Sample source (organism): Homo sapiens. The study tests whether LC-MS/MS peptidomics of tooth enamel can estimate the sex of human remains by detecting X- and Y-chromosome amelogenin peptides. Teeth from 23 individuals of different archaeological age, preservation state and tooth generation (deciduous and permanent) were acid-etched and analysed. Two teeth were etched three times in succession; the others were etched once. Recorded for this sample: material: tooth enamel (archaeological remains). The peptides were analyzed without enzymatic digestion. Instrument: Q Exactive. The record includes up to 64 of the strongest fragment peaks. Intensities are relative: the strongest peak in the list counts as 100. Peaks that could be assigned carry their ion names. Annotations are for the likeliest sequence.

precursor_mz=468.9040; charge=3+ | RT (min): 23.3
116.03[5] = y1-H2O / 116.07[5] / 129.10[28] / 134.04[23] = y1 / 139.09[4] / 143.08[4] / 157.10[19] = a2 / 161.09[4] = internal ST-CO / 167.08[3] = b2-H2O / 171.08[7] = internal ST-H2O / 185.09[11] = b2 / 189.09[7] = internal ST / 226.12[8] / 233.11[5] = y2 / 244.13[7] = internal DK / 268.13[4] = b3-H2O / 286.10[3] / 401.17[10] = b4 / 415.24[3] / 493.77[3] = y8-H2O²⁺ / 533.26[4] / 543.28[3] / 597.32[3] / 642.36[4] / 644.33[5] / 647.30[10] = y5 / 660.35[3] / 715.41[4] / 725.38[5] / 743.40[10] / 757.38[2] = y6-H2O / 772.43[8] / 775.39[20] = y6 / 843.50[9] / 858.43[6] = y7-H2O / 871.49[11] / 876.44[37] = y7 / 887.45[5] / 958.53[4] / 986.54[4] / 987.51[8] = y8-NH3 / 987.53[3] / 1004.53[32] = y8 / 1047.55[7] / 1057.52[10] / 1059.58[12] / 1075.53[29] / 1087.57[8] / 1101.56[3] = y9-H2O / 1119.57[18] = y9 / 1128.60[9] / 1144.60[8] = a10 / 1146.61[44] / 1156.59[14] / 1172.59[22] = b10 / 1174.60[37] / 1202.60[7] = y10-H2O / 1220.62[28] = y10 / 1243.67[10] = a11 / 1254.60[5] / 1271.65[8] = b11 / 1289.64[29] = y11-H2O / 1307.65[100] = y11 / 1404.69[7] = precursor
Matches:
  PSTDKTKREEVD, probability 0.99
Theoretical neutral mass: 1403.6892 Da | Error: +0.7 ppm | Explained intensity: 59% | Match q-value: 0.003 | Order taken from the database: R8-E10